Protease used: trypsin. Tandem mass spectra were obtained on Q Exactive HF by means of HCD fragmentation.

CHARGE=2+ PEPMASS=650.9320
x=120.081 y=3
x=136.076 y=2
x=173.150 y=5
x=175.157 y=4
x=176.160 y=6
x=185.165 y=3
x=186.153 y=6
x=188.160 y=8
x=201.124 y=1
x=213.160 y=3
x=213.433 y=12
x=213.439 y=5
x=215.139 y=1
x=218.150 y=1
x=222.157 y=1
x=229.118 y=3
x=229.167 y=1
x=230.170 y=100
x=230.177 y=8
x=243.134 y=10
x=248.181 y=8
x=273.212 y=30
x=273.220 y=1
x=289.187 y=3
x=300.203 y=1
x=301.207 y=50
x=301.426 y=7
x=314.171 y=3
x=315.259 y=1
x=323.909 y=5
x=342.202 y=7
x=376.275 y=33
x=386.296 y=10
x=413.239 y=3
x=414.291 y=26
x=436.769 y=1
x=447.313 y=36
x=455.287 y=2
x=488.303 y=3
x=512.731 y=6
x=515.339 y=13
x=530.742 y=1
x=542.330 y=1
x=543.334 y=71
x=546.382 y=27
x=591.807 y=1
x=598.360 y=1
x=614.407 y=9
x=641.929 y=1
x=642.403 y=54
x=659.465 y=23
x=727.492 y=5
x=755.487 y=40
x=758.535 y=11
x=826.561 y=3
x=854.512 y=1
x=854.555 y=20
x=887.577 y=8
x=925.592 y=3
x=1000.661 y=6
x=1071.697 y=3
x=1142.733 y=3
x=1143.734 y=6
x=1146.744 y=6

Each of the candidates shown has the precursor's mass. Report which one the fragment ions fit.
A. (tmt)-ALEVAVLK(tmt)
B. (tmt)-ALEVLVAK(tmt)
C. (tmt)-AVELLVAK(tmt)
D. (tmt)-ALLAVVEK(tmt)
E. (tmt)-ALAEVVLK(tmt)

Option B: (tmt)-ALEVLVAK(tmt).

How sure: 0.99
Ion assignments: tag ion = 230.170 | b3 = 543.334 | b4 = 642.403 | b1 = 301.207 | b5 = 755.487 | y2 = 447.313 | y1 = 376.275 | a1 = 273.212 | y3 = 546.382 | b2 = 414.291 | y4 = 659.465 | b6 = 854.555 | a3 = 515.339 | y5 = 758.535 | a2 = 386.296 | internal-LE = 243.134 | a4 = 614.407 | y6 = 887.577 | internal-LEV = 342.202 | y7 = 1000.661 | a5 = 727.492 | b7 = 925.592 | internal-VL-CO = 185.165 | internal-EV = 229.118 | internal-VL = 213.160 | a6 = 826.561 | internal-LEVL = 455.287 | internal-EV-CO = 201.124 | precursor-H2O++ = 641.929 | internal-LE-CO = 215.139